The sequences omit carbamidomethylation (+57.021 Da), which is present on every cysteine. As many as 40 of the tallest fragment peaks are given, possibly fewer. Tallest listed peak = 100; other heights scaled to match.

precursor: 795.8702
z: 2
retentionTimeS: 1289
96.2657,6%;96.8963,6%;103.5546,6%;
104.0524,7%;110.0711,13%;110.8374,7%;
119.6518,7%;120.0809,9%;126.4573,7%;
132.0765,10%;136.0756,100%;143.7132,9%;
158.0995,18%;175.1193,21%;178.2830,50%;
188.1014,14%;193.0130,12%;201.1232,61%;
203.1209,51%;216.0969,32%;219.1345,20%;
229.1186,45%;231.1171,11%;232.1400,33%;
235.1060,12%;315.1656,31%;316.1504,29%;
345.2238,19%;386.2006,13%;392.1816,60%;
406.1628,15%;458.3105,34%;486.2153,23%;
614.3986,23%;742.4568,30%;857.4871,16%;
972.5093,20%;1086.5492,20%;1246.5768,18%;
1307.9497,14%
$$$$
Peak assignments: 175.1193 [y1 +R]; 232.1400 [y2 +G]; 345.2238 [y3 +L]; 458.3105 [y4 +L]; 614.3986 [y6 +GV]; 742.4568 [y7 +Q]; 857.4871 [y8 +D]; 972.5093 [y9 +D]; 1086.5492 [y10 +N]; 1246.5768 [y11 +C]; 231.1171 [b2 +MV]; 203.1209 [a2]; 104.0524 [imm. M]
Sequences that fit:
- MVNCNDDQGVLLGR	very strong, 99%
Elemental formula: C63H107N21O23S2
Calculated mass: 1589.7290 Da
Bond coverage: 11 of 13
Protein match: Protein-glutamine gamma-glutamyltransferase 2 (TGM2, P21980)
Precursor neutral mass: 1589.726 Da
Specificity: one end was not made by the enzyme

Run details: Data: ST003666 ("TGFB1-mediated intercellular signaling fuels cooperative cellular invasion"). The sample was prepared from Homo sapiens. The sample: material: conditioned medium; strain: leader subpopulation. Cleaved with trypsin. Setup: Thermo Orbitrap Fusion Lumos Tribrid, HCD.